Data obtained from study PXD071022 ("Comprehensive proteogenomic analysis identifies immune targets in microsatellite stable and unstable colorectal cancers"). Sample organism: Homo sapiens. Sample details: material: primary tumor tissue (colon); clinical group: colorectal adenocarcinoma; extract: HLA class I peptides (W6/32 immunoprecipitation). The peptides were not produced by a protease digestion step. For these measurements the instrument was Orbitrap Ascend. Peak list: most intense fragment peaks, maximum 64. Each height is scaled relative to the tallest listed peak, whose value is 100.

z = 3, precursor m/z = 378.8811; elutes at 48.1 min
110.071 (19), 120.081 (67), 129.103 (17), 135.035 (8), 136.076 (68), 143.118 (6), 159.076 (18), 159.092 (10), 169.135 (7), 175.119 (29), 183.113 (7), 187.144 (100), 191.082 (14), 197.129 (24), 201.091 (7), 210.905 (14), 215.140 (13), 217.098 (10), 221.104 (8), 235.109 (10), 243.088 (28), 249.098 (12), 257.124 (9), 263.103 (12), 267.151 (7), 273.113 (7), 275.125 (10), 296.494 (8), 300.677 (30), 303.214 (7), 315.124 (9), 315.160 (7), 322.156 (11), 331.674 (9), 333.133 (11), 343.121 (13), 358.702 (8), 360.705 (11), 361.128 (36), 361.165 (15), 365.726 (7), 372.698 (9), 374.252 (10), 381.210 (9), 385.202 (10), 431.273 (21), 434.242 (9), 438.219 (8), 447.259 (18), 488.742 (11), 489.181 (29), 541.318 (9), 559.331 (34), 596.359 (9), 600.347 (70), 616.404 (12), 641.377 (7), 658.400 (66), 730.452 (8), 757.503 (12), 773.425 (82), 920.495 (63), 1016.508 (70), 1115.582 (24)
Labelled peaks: 187.144 a(2); 773.425 y(6); 120.081 immonium F; 658.400 y(5); 920.495 y(7); 559.331 y(4); 175.119 y(1); 197.129 b(2)-H2O; 431.273 y(3); 215.140 b(2); 541.318 y(4)-H2O; 303.214 y(2); 641.377 y(5)-NH3
Potential peptides: {"TLFDVQQKR": "99%"}
Modified residues: none | Formula: C50H83N15O15 | Precursor error: +1.9 ppm | Explained intensity: 39% | Protein: Coatomer subunit alpha (COPA, P53621) | Species: Homo sapiens | Precursor neutral mass: 1133.621 Da | Order not shown by the fragments: T1-L2